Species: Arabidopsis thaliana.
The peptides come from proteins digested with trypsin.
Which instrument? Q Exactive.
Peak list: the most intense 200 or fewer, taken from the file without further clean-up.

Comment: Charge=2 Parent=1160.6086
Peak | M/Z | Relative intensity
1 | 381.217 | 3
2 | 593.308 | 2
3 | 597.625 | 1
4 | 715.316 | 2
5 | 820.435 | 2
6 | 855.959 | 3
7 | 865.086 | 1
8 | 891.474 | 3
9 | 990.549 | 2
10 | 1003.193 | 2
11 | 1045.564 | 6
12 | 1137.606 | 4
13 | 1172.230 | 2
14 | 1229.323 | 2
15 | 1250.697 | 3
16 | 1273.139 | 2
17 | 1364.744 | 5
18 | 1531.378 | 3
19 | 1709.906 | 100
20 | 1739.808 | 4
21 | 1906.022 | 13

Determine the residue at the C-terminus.
R (arginine).

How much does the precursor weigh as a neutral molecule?
Using (m/z − 1.00728) × 2, the mass is 2319.203 Da.

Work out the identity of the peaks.
y5 593.308
y7 820.435
y8 891.474
y9 990.549
y10 1137.606
y11 1250.697
y12 1364.744
y15 1709.906
y17 1906.022
y19++ 1045.564
PSPV internal 381.217

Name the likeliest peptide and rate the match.
ETPSPVPTFNLFVANLAFEAR
P(correct): 99%

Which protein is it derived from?
(thale cress) hypothetical protein (AN1_LOCUS17500, A0A654FMW9), residues 181 to 201 (other genes whose proteins hold it: 3).